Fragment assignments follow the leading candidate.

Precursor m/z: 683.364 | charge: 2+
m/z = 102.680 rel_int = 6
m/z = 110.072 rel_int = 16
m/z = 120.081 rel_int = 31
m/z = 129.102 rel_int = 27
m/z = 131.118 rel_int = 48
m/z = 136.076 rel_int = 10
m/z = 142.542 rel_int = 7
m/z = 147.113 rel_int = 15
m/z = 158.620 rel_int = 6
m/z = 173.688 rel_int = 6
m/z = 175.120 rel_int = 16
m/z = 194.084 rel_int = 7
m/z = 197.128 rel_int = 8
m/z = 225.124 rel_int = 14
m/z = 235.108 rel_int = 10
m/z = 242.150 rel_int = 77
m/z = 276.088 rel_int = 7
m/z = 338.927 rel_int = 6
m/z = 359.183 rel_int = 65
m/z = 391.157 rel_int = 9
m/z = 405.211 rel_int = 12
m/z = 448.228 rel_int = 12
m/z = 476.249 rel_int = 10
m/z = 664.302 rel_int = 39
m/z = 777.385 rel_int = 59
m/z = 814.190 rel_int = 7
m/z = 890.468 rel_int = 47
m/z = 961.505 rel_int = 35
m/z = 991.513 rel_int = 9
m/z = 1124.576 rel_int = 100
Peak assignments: 1124.576 (y9), 242.150 (b2), 359.183 (y2-18), 777.385 (y6), 890.468 (y7), 664.302 (y5), 961.505 (y8), 175.120 (y1), 225.124 (b2-17), 448.228 (y3), 405.211 (b3), 476.249 (b4), 136.076 (imm. Y), 235.108 (int. YA)
ID: LQYAIISEAW(+15.99)R - 75%
Precursor neutral mass: 1364.713 Da

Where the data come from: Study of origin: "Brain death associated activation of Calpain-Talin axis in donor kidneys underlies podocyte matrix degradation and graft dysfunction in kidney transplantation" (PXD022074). Taxon: Homo sapiens. Biopsies homogenised in RIPA with inhibitors; pools of five per outcome separated by SDS-PAGE, lanes cut into horizontal slices, in-gel reduction, alkylation and trypsin digestion; nano-UHPLC-MS/MS on Q Exactive HF, label-free. Cleaved with trypsin. Acquisition instrument: Q Exactive HF.